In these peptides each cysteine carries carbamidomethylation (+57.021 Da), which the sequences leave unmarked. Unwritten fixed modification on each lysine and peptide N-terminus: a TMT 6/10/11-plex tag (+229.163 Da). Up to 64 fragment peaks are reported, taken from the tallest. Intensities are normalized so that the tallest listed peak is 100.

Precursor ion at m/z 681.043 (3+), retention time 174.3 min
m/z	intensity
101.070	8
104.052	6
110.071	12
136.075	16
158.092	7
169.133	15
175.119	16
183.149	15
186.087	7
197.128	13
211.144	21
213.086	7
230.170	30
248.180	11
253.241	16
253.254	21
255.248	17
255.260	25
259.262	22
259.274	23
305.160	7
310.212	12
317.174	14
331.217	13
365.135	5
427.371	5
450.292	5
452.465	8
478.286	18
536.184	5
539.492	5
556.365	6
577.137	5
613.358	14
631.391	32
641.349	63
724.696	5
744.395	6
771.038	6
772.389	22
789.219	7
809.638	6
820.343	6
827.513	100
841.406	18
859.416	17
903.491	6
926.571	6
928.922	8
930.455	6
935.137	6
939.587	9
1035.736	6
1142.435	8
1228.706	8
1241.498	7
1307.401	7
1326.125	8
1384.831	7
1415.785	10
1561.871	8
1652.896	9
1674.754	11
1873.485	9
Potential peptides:
  TFYMSAGQVPVPIVFR, 0.99
Mods: only the fixed ones | Chemical formula: C94[13C]4H150N21[15N]O23S | Calculated mass: 2040.1069 Da | Intensity explained: 57% | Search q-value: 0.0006 | Source protein: Pyruvate dehydrogenase E1 component subunit beta (MGAL_10B004524, A0A8B6FHZ6) | Measured neutral mass: 2040.107 Da | Residues whose order the peaks leave open: G7-V9, P10-V11, P12-F15
Matched peaks:
101.070	8	immonium Q
104.052	6	immonium M
110.071	12	n/a
136.075	16	immonium Y
158.092	7	y1-NH3
169.133	15	int(VP-CO)
175.119	16	y1
183.149	15	int(PI-CO)
186.087	7	int(GQ)
197.128	13	int(VP)
211.144	21	int(PI)
213.086	7	n/a
230.170	30	intact tag
248.180	11	n/a
253.241	16	n/a
253.254	21	n/a
255.248	17	n/a
255.260	25	n/a
259.262	22	n/a
259.274	23	n/a
305.160	7	y2-NH3
310.212	12	int(VPI)
317.174	14	n/a
331.217	13	b1
365.135	5	n/a
427.371	5	n/a
450.292	5	a2
452.465	8	n/a
478.286	18	b2
536.184	5	n/a
539.492	5	n/a
556.365	6	n/a
577.137	5	n/a
613.358	14	a3
631.391	32	y5
641.349	63	b3
724.696	5	n/a
744.395	6	a4
771.038	6	n/a
772.389	22	b4
789.219	7	n/a
809.638	6	n/a
820.343	6	n/a
827.513	100	y7
841.406	18	b5-H2O
859.416	17	b5
903.491	6	n/a
926.571	6	n/a
928.922	8	n/a
930.455	6	b6
935.137	6	n/a
939.587	9	n/a
1035.736	6	n/a
1142.435	8	n/a
1228.706	8	n/a
1241.498	7	n/a
1307.401	7	n/a
1326.125	8	n/a
1384.831	7	n/a
1415.785	10	n/a
1561.871	8	n/a
1652.896	9	n/a
1674.754	11	n/a
1873.485	9	n/a

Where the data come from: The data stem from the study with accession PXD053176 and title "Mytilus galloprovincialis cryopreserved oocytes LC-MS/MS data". Source organism: Mytilus galloprovincialis. Sample details: material: oocytes; multiplexed conditions: seawater control, DMSO 1.5 M, ethylene glycol 1.5 M, each cryoprotectant with flash freezing or monitored slow freezing; fraction: 8. The digesting enzyme was trypsin. For these measurements the instrument was LTQ Orbitrap Elite.